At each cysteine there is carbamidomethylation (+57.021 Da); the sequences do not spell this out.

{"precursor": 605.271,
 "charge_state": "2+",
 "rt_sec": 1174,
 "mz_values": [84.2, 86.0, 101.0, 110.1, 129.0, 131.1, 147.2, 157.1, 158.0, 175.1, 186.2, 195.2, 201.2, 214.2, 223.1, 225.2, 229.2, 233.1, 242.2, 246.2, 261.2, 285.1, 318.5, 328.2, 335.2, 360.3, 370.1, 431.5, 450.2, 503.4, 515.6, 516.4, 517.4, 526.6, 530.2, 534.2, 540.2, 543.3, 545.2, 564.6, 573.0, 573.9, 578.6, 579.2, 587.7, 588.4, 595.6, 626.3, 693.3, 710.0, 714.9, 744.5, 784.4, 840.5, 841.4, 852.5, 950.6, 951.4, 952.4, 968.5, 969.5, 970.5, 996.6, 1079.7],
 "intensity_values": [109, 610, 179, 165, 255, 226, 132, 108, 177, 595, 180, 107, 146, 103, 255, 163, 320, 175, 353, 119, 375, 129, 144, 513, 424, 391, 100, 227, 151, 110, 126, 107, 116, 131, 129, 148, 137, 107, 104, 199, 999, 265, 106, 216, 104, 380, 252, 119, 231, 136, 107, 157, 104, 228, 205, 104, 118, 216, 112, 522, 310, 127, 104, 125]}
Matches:
1. LQQFNEDCR	almost certain, 99%
Mods: only the fixed ones
Molecular formula: C49H76N16O18S
Matched intensity: 29%
Bond coverage: 7 of 8
Precursor neutral mass: 1208.527 Da
Order not shown by the fragments: L1-Q2
Fragment annotation: 175.1 [y1], 335.2 [y2], 450.2 [y3], 579.2 [y4], 693.3 [y5], 840.5 [y6], 968.5 [y7], 242.2 [b2], 370.1 [b3], 517.4 [b4], 157.1 [y1-18], 951.4 [y7-17], 225.2 [b2-17], 214.2 [a2], 952.4 [y7-17 iso1], 969.5 [y7 iso1]

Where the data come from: This one is from Toxoplasma gondii. Proteolytic enzyme: trypsin. Instrument = Orbitrap Eclipse. Fragment m/z values are accurate only to about 0.5.